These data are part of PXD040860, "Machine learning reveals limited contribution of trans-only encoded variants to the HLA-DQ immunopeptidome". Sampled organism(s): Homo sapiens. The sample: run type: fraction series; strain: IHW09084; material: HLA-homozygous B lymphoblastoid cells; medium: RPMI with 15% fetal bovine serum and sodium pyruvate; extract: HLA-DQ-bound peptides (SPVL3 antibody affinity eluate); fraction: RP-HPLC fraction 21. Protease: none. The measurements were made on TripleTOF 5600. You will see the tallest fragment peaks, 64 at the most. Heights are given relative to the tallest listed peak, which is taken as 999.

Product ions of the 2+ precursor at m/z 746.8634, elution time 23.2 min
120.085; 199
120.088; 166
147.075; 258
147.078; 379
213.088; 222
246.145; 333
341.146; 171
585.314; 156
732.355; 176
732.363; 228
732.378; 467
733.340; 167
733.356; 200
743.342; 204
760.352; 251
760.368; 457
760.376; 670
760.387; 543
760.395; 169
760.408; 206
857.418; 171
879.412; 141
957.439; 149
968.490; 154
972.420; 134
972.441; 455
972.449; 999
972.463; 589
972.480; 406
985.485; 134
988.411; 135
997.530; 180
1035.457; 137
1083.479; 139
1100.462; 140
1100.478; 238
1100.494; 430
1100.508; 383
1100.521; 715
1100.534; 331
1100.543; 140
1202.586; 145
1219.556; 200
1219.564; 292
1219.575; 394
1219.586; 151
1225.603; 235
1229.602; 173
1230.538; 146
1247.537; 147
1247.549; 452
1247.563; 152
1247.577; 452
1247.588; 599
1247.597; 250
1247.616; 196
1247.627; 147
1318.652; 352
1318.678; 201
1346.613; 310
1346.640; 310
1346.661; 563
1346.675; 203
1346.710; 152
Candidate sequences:
1. DLNRNFPDQFVQ [99%]
Chemical formula: C66H97N19O21
Calculated monoisotopic mass: 1491.7106 Da
Mass error: +1.1 ppm
Explained intensity: 30%
From protein: Carboxypeptidase D (CPD, O75976)
Location: 632-643
Organism: Homo sapiens
Matched peaks: {"972.45": "b8", "760.38": "b6", "732.38": "a6", "1247.58": "b10", "1100.51": "b9", "1318.65": "a11", "246.15": "y2", "1346.64": "b11", "147.08": "y1", "743.34": "b6-NH3", "733.36": "y6", "341.15": "int PDQ", "857.42": "b7", "1219.59": "a10", "1230.54": "b10-NH3", "1083.48": "b9-NH3"}